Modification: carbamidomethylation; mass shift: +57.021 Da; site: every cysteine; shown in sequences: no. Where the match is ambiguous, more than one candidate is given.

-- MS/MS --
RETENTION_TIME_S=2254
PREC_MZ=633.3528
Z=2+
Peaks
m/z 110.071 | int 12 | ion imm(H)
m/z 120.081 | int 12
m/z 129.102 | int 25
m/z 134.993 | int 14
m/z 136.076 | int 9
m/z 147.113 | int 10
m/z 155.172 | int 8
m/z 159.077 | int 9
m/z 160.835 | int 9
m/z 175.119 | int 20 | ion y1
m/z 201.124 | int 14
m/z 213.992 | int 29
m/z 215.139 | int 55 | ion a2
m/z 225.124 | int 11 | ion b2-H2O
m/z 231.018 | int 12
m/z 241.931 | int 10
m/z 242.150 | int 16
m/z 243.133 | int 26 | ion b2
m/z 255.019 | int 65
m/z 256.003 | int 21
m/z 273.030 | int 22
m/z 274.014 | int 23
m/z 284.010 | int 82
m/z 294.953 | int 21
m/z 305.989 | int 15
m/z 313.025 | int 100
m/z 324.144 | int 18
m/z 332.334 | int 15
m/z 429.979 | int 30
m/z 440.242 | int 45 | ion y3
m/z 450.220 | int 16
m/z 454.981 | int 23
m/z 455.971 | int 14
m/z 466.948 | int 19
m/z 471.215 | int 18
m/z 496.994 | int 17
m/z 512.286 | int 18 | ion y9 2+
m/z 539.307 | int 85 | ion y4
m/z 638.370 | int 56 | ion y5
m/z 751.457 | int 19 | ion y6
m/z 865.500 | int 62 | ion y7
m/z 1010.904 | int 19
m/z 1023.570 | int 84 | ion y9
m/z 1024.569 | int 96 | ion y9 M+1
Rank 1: IQ(+0.98)SANLVVHQR - 98%
Modifications: deamidation on Q2
Chemical formula: C54H92N18O17
Calculated mass: 1264.6888 Da
Precursor error: +1.8 ppm
Explained intensity: 45%
Backbone bonds with an ion: 7 of 10
Protein match: Zinc finger protein 35 (ZNF35, P13682)
Taxon: Homo sapiens
Neutral mass: 1264.691 Da
Residues the ladder does not order: I1-Q2, S3-A4, H9-Q10

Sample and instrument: This sample is of Homo sapiens origin. Fragmentation: HCD.